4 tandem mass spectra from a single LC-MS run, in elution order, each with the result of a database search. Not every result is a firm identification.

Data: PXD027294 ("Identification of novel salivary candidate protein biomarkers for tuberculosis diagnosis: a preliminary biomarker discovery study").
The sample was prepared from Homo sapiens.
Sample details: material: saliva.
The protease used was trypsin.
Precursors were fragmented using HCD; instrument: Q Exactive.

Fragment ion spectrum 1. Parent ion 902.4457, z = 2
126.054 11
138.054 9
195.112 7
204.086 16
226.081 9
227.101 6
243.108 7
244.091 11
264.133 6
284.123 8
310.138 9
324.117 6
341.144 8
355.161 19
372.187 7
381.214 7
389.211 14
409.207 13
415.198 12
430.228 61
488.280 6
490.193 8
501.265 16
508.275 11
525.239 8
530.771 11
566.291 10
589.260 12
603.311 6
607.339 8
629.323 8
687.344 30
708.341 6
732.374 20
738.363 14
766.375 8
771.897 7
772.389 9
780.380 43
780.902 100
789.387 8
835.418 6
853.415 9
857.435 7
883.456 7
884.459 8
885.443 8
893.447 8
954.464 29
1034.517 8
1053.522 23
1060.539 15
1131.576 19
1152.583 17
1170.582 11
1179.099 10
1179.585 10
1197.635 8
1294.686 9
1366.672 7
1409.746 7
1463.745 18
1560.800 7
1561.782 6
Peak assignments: {"internal-PP": 195.112, "b2-18": 226.081, "b2": 244.091, "internal-PGE": 284.123, "internal-DPP": 310.138, "b3-17": 324.117, "b3": 341.144, "internal-APGE": 355.161, "internal-PPS[+27.9949]V": 409.207, "y4": 430.228, "y5": 501.265, "internal-PPS[+27.9949]VV": 508.275, "internal-PPS[+27.9949]VVV": 607.339, "y6": 629.323, "y14^2": 732.374, "y7": 766.375, "y15-18^2": 771.897, "y15-17^2": 772.389, "y15^2": 780.902, "y8": 853.415, "prec-18^2": 893.447, "y9": 954.464, "y10": 1053.522, "y11": 1152.583, "y13": 1366.672, "y14": 1463.745, "y15": 1560.800}
Best hit: QDPPS[+27.9949]VVVTSHQAPGEK
Posterior probability: 0.85

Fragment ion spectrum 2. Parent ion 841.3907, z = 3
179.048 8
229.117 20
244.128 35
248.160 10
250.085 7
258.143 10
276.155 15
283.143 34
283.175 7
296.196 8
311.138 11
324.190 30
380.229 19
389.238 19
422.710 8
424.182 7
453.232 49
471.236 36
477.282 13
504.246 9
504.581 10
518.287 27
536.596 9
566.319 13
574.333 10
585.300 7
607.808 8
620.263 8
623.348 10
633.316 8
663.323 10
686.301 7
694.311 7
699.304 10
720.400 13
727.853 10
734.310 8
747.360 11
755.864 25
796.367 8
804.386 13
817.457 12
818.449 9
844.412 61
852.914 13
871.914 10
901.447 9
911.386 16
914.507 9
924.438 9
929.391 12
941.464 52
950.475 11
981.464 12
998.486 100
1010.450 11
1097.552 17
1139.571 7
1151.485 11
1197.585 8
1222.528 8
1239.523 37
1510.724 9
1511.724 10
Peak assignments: {"y2": 248.160, "internal-GVT": 258.143, "a2": 283.143, "b2": 311.138, "y8^2": 422.710, "internal-PPND": 424.182, "y9^2": 471.236, "y5": 518.287, "b10^2": 620.263, "y6": 633.316, "y7": 747.360, "b6": 796.367, "y8": 844.412, "b7": 911.386, "y9-17": 924.438, "y9": 941.464, "y10-17": 981.464, "y10": 998.486, "b8": 1010.450, "y11": 1097.552, "b10": 1239.523}
Best hit: YFENGK[+57.0215]DVNDWVGPPNDNGVTK
Posterior probability: 0.65
Alternatives: YFE[+57.0215]NGKDVNDWVGPPNDNGVTK 0.05

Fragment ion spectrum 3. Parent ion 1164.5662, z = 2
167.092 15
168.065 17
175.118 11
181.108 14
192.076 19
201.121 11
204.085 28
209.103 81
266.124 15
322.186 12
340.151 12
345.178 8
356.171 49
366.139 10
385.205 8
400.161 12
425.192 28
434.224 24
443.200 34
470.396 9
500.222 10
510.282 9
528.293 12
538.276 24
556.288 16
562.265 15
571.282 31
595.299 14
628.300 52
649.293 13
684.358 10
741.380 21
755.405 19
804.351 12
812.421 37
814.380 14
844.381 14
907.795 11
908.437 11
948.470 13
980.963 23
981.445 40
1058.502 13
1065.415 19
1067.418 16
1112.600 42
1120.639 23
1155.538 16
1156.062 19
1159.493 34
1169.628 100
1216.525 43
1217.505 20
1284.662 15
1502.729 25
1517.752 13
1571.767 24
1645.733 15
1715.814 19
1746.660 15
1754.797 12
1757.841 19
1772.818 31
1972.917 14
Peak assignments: {"a2": 181.108, "internal-SI": 201.121, "b2": 209.103, "internal-H[+57.0215]A": 266.124, "y3-18": 345.178, "b3": 356.171, "b4-18": 425.192, "y4": 434.224, "b4": 443.200, "a5": 528.293, "b5-18": 538.276, "b5": 556.288, "y5": 628.300, "y6": 741.380, "y7": 812.421, "b8": 844.381, "prec-18^2": 1155.538, "prec-17^2": 1156.062, "b11": 1159.493, "y10": 1169.628, "y11": 1284.662, "y14": 1571.767, "y16-18": 1754.797, "y16": 1772.818, "y18": 1972.917}
Best hit: AHFSISNSAEDPFIAIH[+57.0215]AESK
Posterior probability: 0.50
Alternatives: AHFSISNSAED[+57.0215]PFIAIHAESK 0.20

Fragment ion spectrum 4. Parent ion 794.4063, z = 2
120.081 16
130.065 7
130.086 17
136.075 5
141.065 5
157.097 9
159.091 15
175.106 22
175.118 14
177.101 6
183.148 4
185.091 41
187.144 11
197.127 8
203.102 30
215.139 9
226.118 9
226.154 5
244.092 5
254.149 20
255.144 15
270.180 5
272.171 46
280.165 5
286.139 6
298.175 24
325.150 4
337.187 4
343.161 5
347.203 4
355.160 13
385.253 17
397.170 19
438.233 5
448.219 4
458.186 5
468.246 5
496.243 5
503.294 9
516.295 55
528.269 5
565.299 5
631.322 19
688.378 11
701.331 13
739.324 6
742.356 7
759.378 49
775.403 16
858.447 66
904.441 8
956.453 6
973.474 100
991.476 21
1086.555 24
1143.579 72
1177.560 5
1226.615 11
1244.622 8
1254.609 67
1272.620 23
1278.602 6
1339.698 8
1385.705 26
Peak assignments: {"a2": 175.106, "y1": 175.118, "b2-18": 185.091, "internal-TL-28": 187.144, "internal-TL-18": 197.127, "b2": 203.102, "internal-TL": 215.139, "internal-QD": 244.092, "y2-17": 255.144, "y2": 272.171, "internal-GLD": 286.139, "b3-18": 298.175, "internal-DVQ": 343.161, "y3": 385.253, "internal-DVQD": 458.186, "y4": 516.295, "y5": 631.322, "y6-17": 742.356, "y6": 759.378, "y7": 858.447, "y8-17": 956.453, "y8": 973.474, "y9": 1086.555, "y10": 1143.579, "y11-18": 1254.609, "y11": 1272.620, "y12": 1385.705}
Best hit: TTLT[+27.9949]GLDVQDMLPR
Posterior probability: 0.90